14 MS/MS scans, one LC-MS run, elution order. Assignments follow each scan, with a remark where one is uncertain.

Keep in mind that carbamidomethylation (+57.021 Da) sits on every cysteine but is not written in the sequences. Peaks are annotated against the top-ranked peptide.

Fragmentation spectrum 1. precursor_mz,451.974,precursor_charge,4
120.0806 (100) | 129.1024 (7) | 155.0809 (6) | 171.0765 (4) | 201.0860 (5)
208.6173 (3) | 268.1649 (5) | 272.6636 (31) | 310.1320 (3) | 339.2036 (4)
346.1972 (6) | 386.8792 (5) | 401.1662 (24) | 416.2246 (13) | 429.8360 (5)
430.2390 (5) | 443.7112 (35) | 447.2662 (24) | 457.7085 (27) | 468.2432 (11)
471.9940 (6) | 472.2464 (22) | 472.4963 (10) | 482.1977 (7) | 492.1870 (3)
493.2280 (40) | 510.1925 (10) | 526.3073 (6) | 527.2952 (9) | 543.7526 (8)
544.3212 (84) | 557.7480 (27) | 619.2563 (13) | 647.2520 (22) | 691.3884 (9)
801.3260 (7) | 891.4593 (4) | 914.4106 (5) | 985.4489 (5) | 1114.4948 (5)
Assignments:
ion	m/z
F immonium	120.0806
y1-H2O	129.1024
int. PG	155.0809
int. AE	201.0860
int. PGI	268.1649
y5++	272.6636
int. PGIA	339.2036
y6++	346.1972
y11+++	386.8792
b8++	401.1662
y4-NH3	430.2390
y4	447.2662
b9++	457.7085
int. PGIAE	468.2432
a5	482.1977
b5-H2O	492.1870
b10++	493.2280
b5	510.1925
y5-H2O	526.3073
y5-NH3	527.2952
y5	544.3212
b11++	557.7480
a6	619.2563
b6	647.2520
y6	691.3884
b8	801.3260
y8	891.4593
b9	914.4106
b10	985.4489
b11	1114.4948
Sequence: ESSS[Dehydrated]HHPGIAEFPSRGK
Confidence in the match: 0.25
Runners-up: ES[Dehydrated]SSHHPGIAEFPSRGK, probability 0.25; ESS[Dehydrated]SHHPGIAEFPSRGK, probability 0.25; E[Dehydrated]SSSHHPGIAEFPSRGK, probability 0.15
Localization is not certain.
Taxon: Homo sapiens

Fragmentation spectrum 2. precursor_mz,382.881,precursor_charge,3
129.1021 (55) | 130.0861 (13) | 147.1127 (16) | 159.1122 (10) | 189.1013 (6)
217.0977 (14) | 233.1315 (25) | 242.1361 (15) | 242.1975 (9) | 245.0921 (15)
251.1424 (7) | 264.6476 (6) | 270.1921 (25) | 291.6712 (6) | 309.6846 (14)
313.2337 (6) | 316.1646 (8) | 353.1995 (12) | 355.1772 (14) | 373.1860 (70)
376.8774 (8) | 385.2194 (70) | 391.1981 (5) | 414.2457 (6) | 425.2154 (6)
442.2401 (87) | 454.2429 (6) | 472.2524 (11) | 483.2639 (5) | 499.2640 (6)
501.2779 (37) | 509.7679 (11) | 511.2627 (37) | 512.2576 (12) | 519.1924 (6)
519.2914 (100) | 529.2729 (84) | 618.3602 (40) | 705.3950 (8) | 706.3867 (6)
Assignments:
ion	m/z
y1-H2O	129.1021
y1-NH3	130.0861
y1	147.1127
int. D[Dehydrated]F-CO	217.0977
a2	242.1975
int. D[Dehydrated]F	245.0921
y4-H2O++	251.1424
b2	270.1921
y5++	309.6846
y6++	353.1995
int. D[Dehydrated]FK	373.1860
precursor-H2O+++	376.8774
b3	385.2194
a4	414.2457
b4-NH3	425.2154
b4	442.2401
int. VD[Dehydrated]FK	472.2524
y4-H2O	501.2779
b5-H2O	511.2627
y4	519.2914
b5	529.2729
y5	618.3602
y6	705.3950
Sequence: RLDGSVD[Dehydrated]FKK
Confidence in the match: 0.85
Runners-up: none in contention
Monoisotopic mass: 1145.6193 Da; Taxon: Homo sapiens

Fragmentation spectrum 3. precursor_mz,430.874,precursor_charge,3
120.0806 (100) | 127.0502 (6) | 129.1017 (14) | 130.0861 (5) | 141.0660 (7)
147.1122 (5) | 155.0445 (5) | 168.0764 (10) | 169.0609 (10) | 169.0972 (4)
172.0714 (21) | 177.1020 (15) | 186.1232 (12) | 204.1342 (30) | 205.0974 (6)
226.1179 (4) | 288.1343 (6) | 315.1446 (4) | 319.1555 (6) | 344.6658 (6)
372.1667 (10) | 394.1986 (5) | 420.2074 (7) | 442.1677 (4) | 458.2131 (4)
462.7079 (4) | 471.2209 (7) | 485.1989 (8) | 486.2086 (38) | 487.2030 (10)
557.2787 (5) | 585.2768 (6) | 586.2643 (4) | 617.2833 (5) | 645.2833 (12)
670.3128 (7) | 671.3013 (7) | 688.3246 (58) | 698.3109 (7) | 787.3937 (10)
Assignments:
ion	m/z
F immonium	120.0806
y1-H2O	129.1017
y1-NH3	130.0861
y1	147.1122
b2-H2O	168.0764
b2-NH3	169.0609
int. GN	172.0714
int. GF-CO	177.1020
y2-H2O	186.1232
y2	204.1342
int. GF	205.0974
b3-H2O	315.1446
y3	319.1555
y7++	344.6658
b4-H2O	372.1667
y8++	394.1986
y4	420.2074
y10-NH3++	471.2209
b5-H2O	486.2086
b6-H2O	585.2768
b6-NH3	586.2643
y6	617.2833
y7-H2O	670.3128
y7-NH3	671.3013
y7	688.3246
y8	787.3937
Sequence: QGFGNVAT[Dehydrated]NTDGK
Confidence in the match: 0.80
Runners-up: none in contention

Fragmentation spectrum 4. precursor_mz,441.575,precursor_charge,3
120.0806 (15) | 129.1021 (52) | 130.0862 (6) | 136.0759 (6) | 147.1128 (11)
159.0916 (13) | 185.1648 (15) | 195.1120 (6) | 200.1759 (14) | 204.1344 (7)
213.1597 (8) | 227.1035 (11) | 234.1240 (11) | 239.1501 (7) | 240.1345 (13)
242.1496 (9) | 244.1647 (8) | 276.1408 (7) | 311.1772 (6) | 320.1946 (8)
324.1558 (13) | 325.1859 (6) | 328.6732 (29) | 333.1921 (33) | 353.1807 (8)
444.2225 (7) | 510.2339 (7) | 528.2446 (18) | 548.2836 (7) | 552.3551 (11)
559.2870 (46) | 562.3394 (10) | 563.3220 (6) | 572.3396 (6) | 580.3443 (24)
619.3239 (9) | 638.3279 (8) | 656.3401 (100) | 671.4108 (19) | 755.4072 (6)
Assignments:
ion	m/z
y1-H2O	129.1021
y1-NH3	130.0862
y1	147.1128
W immonium	159.0916
int. PP	195.1120
int. PE	227.1035
int. Q[Ammonia-loss]K	240.1345
int. QL	242.1496
int. PPE	324.1558
b6-H2O++	325.1859
y5++	328.6732
y2	333.1921
int. QLQ[Ammonia-loss]	353.1807
y3-H2O	444.2225
int. PPEW	510.2339
y4	559.2870
y5-H2O	638.3279
y5	656.3401
y6	755.4072
Sequence: SQLQ[Ammonia-loss]KVPPEWK
Confidence in the match: 0.40
Runners-up: SQ[Ammonia-loss]LQKVPPEWK, probability 0.35
Localization is not certain.

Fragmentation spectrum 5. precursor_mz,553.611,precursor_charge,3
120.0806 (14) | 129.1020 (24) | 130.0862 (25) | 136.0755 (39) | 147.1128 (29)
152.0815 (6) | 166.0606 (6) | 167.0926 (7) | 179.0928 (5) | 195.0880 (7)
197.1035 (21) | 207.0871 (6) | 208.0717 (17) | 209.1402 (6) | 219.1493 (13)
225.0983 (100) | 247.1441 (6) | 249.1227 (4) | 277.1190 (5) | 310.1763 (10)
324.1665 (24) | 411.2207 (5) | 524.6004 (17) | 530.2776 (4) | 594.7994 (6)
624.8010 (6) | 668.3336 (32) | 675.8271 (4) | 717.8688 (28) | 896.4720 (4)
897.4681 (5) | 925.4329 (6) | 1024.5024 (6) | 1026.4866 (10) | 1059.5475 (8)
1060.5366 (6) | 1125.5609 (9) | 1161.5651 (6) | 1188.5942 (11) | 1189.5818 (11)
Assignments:
ion	m/z
F immonium	120.0806
y1-H2O	129.1020
y1-NH3	130.0862
Y immonium	136.0755
y1	147.1128
a2	197.1035
b2-H2O	207.0871
int. VF-CO	219.1493
b2	225.0983
int. VF	247.1441
int. FE-CO	249.1227
int. FE	277.1190
y2	310.1763
b3	324.1665
y3	411.2207
y12+++	524.6004
y8++	530.2776
y9++	594.7994
b10++	624.8010
y10++	668.3336
y11++	717.8688
y8	1059.5475
y9	1188.5942
Sequence: SHVFEYIRSETYK
Confidence in the match: 0.99
Runners-up: none in contention
Monoisotopic mass: 1657.8100 Da; Taxon: Homo sapiens; Specificity: one end was not made by the enzyme

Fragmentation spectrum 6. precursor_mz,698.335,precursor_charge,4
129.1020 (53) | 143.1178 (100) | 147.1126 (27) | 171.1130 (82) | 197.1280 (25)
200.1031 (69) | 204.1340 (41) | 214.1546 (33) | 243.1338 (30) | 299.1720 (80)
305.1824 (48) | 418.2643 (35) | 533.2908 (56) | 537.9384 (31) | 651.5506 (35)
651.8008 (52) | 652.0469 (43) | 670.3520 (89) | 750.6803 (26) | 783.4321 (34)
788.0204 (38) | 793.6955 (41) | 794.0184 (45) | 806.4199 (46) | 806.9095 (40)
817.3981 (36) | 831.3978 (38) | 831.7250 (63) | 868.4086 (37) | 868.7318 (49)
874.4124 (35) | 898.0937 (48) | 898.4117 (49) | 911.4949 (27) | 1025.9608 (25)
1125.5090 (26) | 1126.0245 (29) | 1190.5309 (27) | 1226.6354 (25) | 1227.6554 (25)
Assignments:
ion	m/z
y1-H2O	129.1020
a2	143.1178
y1	147.1126
b2	171.1130
int. AQ	200.1031
y2	204.1340
int. LE	243.1338
b3	299.1720
y3	305.1824
y4	418.2643
y5	533.2908
y14+++	537.9384
y6	670.3520
y19+++	750.6803
y7	783.4321
y20+++	793.6955
y14++	806.4199
y21+++	831.3978
y21+++ iso1	831.7250
y8	911.4949
y17++	1025.9608
y19++	1125.5090
y11	1226.6354
Sequence: VAQLEAQCQEPCKDTVQIHDITGK plus a sodium ion in place of a proton (+21.982 Da), site not determined
Confidence in the match: 0.90
Runners-up: none in contention
Taxon: Homo sapiens

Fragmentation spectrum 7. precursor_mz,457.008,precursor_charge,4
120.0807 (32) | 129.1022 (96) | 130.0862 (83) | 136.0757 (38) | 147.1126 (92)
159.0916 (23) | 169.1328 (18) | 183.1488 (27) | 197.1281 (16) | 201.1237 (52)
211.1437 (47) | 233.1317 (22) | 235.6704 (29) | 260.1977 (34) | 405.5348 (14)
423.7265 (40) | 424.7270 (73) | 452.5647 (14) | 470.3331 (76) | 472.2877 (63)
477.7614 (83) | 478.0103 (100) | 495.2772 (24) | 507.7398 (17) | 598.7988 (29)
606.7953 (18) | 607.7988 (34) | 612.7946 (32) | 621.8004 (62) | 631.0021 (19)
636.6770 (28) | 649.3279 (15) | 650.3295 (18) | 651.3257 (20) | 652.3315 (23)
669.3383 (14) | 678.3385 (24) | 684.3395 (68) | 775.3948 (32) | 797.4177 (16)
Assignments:
ion	m/z
y1-H2O	129.1022
y1-NH3	130.0862
y1	147.1126
a2	201.1237
y4++	235.6704
y2	260.1977
b11+++	452.5647
y4	470.3331
y12+++	495.2772
b10-H2O++	612.7946
b10++	621.8004
b11-H2O++	669.3383
b11++	678.3385
Sequence: DLLPSRDRQHLPLIK with an aluminium ion in place of three protons (+23.958 Da); the site is not settled
Confidence in the match: 0.40
Runners-up: none in contention

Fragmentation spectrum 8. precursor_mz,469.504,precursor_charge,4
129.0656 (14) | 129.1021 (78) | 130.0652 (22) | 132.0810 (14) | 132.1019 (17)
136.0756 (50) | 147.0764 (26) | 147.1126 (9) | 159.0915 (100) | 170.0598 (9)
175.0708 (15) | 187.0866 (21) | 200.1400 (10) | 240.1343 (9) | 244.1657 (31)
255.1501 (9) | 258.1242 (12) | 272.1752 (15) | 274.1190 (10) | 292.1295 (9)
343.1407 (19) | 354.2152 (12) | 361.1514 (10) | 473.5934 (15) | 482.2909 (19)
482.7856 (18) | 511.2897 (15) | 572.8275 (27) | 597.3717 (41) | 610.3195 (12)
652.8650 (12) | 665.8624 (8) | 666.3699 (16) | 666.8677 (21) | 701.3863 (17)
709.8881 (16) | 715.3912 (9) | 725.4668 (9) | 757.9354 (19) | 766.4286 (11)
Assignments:
ion	m/z
y1-H2O	129.1021
Y immonium	136.0756
a2	147.0764
y1	147.1126
W immonium	159.0915
b2	175.0708
int. KA	200.1400
y2	244.1657
int. AW	258.1242
int. SW	274.1190
int. YQ	292.1295
b3-H2O	343.1407
int. QKP	354.2152
b3	361.1514
y9-NH3++	482.7856
y10++	572.8275
y6	597.3717
y11++	665.8624
y12++	701.3863
y7	725.4668
Sequence: SSWLAWYQQKPGKAPK
Confidence in the match: 0.99
Runners-up: none in contention
Monoisotopic mass: 1873.9839 Da; Specificity: one end was not made by the enzyme

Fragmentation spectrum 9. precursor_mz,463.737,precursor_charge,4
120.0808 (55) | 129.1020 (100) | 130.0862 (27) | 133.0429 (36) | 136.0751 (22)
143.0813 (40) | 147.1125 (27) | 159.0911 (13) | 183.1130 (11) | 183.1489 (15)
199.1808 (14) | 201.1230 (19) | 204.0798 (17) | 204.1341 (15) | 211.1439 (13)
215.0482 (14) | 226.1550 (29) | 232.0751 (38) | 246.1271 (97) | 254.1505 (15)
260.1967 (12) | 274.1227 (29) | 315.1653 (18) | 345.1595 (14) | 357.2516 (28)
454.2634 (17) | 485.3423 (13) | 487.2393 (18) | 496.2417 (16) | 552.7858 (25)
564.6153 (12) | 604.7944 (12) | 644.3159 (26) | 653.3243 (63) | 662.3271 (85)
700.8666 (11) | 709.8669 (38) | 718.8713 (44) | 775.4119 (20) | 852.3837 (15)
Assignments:
ion	m/z
y1-H2O	129.1020
y1-NH3	130.0862
C(cam) immonium	133.0429
b2	143.0813
y1	147.1125
y2	204.1341
y3-H2O	315.1653
int. ACL	345.1595
y10-H2O++	604.7944
y11-H2O++	653.3243
y11++	662.3271
y12-H2O++	709.8669
y12++	718.8713
y13++	775.4119
Sequence: AACLLPKLDELRDEGK with an aluminium ion in place of three protons (+23.958 Da); the site is not settled
Confidence in the match: 0.40
Runners-up: none in contention

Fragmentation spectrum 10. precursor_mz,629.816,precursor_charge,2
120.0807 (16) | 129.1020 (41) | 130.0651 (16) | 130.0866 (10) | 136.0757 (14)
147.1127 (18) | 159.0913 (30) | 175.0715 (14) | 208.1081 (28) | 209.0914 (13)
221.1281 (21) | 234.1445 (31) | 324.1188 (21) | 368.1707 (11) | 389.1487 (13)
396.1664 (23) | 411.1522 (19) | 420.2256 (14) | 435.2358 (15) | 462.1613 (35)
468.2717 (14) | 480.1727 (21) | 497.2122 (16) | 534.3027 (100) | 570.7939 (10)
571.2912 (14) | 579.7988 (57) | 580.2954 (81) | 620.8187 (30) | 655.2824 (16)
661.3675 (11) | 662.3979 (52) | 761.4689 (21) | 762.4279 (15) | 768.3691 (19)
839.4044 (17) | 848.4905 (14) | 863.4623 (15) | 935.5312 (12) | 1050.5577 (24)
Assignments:
ion	m/z
F immonium	120.0807
y1-H2O	129.1020
y1-NH3	130.0866
y1	147.1127
W immonium	159.0913
y2	234.1445
a3	368.1707
b3	396.1664
y3	420.2256
b4	497.2122
b6	655.2824
y6	661.3675
b7	768.3691
b8	839.4044
y8	863.4623
Sequence: [Glu->pyro-Glu]-EFHTTGLAWSK
Confidence in the match: 0.75
Runners-up: none in contention

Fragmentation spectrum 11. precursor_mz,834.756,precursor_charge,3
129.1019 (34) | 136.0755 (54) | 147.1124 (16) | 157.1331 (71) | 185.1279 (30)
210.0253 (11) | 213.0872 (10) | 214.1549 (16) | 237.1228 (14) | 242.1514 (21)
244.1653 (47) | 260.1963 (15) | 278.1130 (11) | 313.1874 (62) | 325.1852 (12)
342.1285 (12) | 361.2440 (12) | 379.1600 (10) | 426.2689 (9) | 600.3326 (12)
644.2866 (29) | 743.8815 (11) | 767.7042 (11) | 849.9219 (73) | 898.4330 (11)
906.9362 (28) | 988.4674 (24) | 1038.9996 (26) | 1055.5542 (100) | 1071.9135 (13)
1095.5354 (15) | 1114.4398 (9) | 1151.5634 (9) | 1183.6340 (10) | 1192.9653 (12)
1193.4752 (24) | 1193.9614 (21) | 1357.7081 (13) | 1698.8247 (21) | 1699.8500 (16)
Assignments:
ion	m/z
y1-H2O	129.1019
Y immonium	136.0755
y1	147.1124
a2	157.1331
b2	185.1279
int. PD	213.0872
int. IQ-CO	214.1549
int. IQ	242.1514
y2	260.1963
int. YN	278.1130
b3	313.1874
int. PDE	342.1285
y3	361.2440
int. TYN	379.1600
b4	426.2689
y6	600.3326
int. PDESSK	644.2866
y14++	743.8815
y16++	849.9219
y17-NH3++	898.4330
y17++	906.9362
y18++	988.4674
y19++	1038.9996
y10	1055.5542
y20++	1095.5354
y11	1183.6340
y13	1357.7081
y16	1698.8247
Sequence: AIQLTYNPDESSKPNMID[Dehydrated]AATLK
Confidence in the match: 0.80
Runners-up: none in contention

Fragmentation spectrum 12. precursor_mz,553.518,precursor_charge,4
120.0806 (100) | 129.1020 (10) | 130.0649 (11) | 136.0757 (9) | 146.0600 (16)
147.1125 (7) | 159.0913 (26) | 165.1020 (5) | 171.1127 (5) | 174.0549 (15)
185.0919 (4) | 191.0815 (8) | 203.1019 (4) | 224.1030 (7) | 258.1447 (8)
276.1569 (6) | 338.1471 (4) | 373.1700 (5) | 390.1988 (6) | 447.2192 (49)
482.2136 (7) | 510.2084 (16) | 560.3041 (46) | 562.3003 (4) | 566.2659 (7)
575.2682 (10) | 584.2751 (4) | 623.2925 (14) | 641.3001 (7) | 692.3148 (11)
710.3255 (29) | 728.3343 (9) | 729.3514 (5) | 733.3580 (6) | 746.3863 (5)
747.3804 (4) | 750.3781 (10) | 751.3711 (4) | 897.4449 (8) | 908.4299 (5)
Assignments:
ion	m/z
F immonium	120.0806
y1-H2O	129.1020
y1	147.1125
W immonium	159.0913
int. LG	171.1127
int. SP	185.0919
int. TT	203.1019
y2-H2O	258.1447
y2	276.1569
int. FW[Trp->Kynurenin]	338.1471
y3-NH3	373.1700
y3	390.1988
y4	447.2192
b5-H2O	510.2084
y5	560.3041
b12-H2O++	584.2751
b6-H2O	623.2925
b6	641.3001
b7-H2O	710.3255
b7	728.3343
y6-NH3	733.3580
y6	750.3781
y7	897.4449
b9-H2O	908.4299
Sequence: EGFGHLSPTGTTEFW[Trp->Kynurenin]LGNEK
Confidence in the match: 0.40
Runners-up: none in contention

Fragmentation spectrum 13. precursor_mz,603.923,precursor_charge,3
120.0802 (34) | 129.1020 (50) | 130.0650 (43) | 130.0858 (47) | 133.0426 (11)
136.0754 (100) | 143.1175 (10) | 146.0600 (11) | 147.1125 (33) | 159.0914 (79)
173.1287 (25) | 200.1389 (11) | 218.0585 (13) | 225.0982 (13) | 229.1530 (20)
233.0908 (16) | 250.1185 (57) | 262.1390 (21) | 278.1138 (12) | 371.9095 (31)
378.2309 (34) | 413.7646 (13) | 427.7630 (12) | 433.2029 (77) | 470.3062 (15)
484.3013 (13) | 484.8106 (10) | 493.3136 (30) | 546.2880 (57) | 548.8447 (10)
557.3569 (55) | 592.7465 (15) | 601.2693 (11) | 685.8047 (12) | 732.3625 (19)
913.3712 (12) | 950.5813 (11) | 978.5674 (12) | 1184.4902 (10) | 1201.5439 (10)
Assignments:
ion	m/z
y1-H2O	129.1020
y1-NH3	130.0858
C(cam) immonium	133.0426
Y immonium	136.0754
y1	147.1125
W immonium	159.0914
int. CG	218.0585
a2	250.1185
y2	262.1390
b2	278.1138
y4	433.2029
y5	546.2880
y10-H2O++	592.7465
y6	732.3625
y10-H2O	1184.4902
Sequence: NYCGLPGEYWLGNDK with an aluminium ion in place of three protons (+23.958 Da); the site is not settled
Confidence in the match: 0.40
Runners-up: none in contention

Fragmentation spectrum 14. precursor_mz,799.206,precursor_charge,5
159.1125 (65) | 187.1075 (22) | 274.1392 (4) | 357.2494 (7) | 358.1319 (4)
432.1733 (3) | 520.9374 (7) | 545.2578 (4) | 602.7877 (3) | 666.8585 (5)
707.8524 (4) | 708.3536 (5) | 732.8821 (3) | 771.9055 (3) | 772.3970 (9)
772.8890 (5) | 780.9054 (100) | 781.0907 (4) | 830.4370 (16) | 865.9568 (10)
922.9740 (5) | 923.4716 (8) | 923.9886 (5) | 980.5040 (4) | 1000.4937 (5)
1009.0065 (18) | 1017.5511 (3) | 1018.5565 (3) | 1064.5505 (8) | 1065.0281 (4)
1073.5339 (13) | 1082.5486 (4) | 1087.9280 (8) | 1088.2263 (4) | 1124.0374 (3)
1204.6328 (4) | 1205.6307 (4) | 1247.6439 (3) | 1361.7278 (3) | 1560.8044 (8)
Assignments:
ion	m/z
a2	159.1125
b2	187.1075
b3	274.1392
y3	357.2494
int. SSEQ	432.1733
y13+++	520.9374
y11++	666.8585
b13-H2O++	708.3536
y13-H2O++	771.9055
y13-NH3++	772.3970
y13++	780.9054
y14++	830.4370
y15++	865.9568
y16++	922.9740
y16++ iso1	923.4716
b17++	923.9886
y17++	980.5040
y18-NH3++	1000.4937
y18++	1009.0065
y19-NH3++	1065.0281
y19++	1073.5339
y10	1204.6328
y10 iso1	1205.6307
y13	1560.8044
Sequence: SVSSEQLAQFRSLLSNVEGDNAVPMQHNNRPTQPLK
Confidence in the match: 0.90
Runners-up: none in contention
Monoisotopic mass: 3990.9970 Da; Taxon: Homo sapiens; Specificity: one end was not made by the enzyme

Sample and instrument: The biological source of the sample is Homo sapiens. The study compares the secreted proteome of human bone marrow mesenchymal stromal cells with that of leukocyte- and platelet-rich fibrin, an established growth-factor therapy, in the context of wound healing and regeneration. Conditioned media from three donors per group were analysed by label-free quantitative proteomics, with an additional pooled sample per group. Experimental condition: material: L-PRF conditioned medium; extract: conditioned medium, 3 kDa ultrafiltration. The proteins had been digested by trypsin. These are HCD spectra acquired on LTQ Orbitrap Elite.